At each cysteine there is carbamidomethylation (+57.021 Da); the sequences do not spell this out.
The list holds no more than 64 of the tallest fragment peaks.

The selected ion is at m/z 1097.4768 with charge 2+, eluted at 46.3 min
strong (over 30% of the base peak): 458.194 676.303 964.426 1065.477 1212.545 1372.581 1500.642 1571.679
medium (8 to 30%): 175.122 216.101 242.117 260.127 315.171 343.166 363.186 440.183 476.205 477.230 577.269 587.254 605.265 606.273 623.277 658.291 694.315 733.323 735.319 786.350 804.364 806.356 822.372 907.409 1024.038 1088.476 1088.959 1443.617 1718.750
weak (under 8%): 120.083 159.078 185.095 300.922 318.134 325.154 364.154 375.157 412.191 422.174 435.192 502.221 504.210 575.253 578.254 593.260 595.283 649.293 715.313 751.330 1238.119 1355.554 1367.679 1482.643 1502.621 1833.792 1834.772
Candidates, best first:
1. TGTTDFAGACFTGTAEENGMR, 0.99
PTMs: only the fixed ones
Molecular formula: C89H136N26O35S2
Theoretical neutral mass: 2192.9103 Da
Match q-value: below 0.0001
Protein: serine-type D-Ala-D-Ala carboxypeptidase (CKN69_02330, A0A2R8A463)
Protein positions: 260-280
Precursor neutral mass: 2192.939 Da
Stretches of unproven order: T1-G2, G19-M20
Labelled peaks:
- y14, 1500.642
- y12, 1372.581
- y9, 964.426
- y10, 1065.477
- y15, 1571.679
- y11, 1212.545
- b7-H2O, 676.303
- b5-H2O, 458.194
- y13, 1443.617
- b5, 476.205
- y5, 606.273
- y7, 806.356
- b6-H2O, 605.265
- y4, 477.230
- y6, 735.319
- b9-H2O, 804.364
- y16, 1718.750
- b7, 694.315
- y3, 363.186
- b8-H2O, 733.323
- y8, 907.409
- y1, 175.122
- b4-H2O, 343.166
- precursor-H2O(2+), 1088.476
- b9, 822.372
- b6, 623.277
- y15(2+), 786.350
- b3, 260.127
- precursor-NH3(2+), 1088.959
- b3-H2O, 242.117
- imm(F), 120.083
- b8, 751.330
- internal GTTD, 375.157
- internal TDF, 364.154
- b2, 159.078
- internal TDFA, 435.192
- a6, 595.283
- y12-NH3, 1355.554
- y17, 1833.792
- internal TTD, 318.134

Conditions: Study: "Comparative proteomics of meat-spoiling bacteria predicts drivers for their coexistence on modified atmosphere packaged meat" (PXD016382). Recorded for this sample: material: bacterial cells; medium: meat simulation medium; time: exponential growth phase. Proteolysis: trypsin. How were the spectra acquired? On Q Exactive HF-X, using HCD.